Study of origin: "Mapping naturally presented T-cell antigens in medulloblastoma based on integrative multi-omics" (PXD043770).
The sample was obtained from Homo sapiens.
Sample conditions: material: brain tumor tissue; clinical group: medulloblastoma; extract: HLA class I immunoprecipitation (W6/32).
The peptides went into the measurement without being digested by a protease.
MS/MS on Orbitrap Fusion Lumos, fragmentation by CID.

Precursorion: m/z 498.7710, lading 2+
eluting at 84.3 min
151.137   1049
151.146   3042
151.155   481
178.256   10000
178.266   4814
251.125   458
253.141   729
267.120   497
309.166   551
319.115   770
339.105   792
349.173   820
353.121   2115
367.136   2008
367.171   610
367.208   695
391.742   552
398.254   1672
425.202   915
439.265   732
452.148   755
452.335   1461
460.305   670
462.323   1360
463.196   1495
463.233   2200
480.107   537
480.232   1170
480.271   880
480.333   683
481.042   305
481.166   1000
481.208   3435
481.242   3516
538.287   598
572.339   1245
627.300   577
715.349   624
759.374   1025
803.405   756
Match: (pyro)-QIAELQAQI (85%); or something else (15%)
Calculated mass: 995.5288 Da
Share of listed intensity explained: 5%
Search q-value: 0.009
Observed mass: 995.527 Da
Annotated peaks: 425.202 = b4, 538.287 = b5, 572.339 = y5